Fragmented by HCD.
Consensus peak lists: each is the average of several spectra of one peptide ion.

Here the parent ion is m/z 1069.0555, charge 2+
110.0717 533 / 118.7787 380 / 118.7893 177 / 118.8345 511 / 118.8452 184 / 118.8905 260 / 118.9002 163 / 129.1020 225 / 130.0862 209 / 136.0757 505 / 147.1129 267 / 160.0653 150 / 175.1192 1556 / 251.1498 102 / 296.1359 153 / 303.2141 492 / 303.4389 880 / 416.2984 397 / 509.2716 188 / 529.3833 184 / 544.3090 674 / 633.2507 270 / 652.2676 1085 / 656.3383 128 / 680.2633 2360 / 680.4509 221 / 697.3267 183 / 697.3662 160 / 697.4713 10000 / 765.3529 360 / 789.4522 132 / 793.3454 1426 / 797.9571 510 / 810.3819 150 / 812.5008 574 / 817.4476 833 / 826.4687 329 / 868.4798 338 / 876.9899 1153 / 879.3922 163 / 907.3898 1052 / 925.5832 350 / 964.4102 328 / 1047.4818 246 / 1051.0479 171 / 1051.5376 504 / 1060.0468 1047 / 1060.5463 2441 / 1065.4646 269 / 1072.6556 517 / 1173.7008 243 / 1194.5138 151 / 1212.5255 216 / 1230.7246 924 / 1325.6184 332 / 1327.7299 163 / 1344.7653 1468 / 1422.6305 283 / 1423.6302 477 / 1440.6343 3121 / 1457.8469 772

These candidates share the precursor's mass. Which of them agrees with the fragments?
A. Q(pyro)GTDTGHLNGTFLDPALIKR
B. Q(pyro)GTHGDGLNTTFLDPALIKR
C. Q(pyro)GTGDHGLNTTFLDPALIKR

Answer: A, Q(pyro)GTDTGHLNGTFLDPALIKR. Count of matched b and y ions: 23 for A, 14 for B and 14 for C.

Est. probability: 99%
Fragment matches: {"immonium H": 110.07, "y1": 175.12, "internal-HL": 251.15, "internal-TGH": 296.14, "y2": 303.21, "y3": 416.30, "y4": 529.38, "a7": 652.27, "b7": 680.26, "y6-NH3": 680.45, "y6": 697.47, "a8": 765.35, "y14-NH3²⁺": 789.45, "b8": 793.35, "y14²⁺": 797.96, "y7": 812.50, "y15²⁺": 826.47, "y16-NH3²⁺": 868.48, "y16²⁺": 876.99, "a9": 879.39, "b9": 907.39, "y8": 925.58, "b10": 964.41, "precursor-H2O²⁺": 1060.05, "precursor-NH3²⁺": 1060.55, "b11": 1065.46, "y9": 1072.66, "y10": 1173.70, "b12-H2O": 1194.51, "b12": 1212.53, "y11": 1230.72, "b13": 1325.62, "y12-NH3": 1327.73, "y12": 1344.77, "b14-H2O": 1422.63, "b14-H2O isotope": 1423.63, "b14": 1440.63, "y13": 1457.85}